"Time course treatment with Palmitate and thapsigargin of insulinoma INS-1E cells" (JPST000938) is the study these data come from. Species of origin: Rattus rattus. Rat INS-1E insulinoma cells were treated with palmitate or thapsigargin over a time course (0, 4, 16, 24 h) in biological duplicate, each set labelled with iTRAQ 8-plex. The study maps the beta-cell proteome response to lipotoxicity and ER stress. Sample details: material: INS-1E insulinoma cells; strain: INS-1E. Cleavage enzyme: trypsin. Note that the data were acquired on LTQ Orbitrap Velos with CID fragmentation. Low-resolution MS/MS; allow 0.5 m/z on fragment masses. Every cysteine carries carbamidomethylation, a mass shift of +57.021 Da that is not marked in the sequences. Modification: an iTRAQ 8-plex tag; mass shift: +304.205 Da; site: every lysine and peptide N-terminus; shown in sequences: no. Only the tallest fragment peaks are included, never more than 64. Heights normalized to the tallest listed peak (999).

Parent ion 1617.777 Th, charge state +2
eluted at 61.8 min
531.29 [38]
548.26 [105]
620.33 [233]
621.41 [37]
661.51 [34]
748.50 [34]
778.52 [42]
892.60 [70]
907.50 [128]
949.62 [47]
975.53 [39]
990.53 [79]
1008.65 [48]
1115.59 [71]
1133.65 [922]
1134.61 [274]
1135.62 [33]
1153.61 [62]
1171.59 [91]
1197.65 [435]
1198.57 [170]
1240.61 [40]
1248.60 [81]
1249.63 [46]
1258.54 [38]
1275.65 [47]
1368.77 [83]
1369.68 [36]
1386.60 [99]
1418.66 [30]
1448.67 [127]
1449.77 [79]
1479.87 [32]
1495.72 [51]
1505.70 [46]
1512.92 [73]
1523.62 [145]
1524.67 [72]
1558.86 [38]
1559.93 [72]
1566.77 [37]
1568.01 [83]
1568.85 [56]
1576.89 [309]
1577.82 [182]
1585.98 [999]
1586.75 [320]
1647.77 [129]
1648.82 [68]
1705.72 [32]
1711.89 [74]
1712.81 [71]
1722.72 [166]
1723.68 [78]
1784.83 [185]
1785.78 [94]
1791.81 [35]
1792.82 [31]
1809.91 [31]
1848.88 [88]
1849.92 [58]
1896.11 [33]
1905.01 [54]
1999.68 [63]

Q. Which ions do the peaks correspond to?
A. y(4) at 548.26 | y(5) at 661.51 | y(6) at 748.50 | y(8) at 892.60 | y(11) at 1197.65 | y(16) at 1711.89 | y(17) at 1848.88 | b(3) at 620.33 | b(5) at 778.52 | b(6) at 907.50 | b(8) at 1171.59 | b(9) at 1258.54 | b(10) at 1386.60 | b(11) at 1523.62 | b(13) at 1722.72 | b(14) at 1809.91 | y(4)-17 at 531.29 | b(7)-18 at 990.53 | b(8)-18 at 1153.61 | b(9)-18 at 1240.61 | b(10)-18 at 1368.77 | b(11)-18 at 1505.70 | b(13)-17 at 1705.72 | b(14)-18 at 1791.81 | b(15)-18 at 1905.01 | a(12) at 1566.77 | b(3) iso1 at 621.41 | y(11) iso1 at 1198.57 | b(11) iso1 at 1524.67 | y(16) iso1 at 1712.81 | b(13) iso1 at 1723.68 | y(17) iso1 at 1849.92

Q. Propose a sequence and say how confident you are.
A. SLDSAETYSQHAQSLDGTM[+15.9949]GSSIPLYR (99%)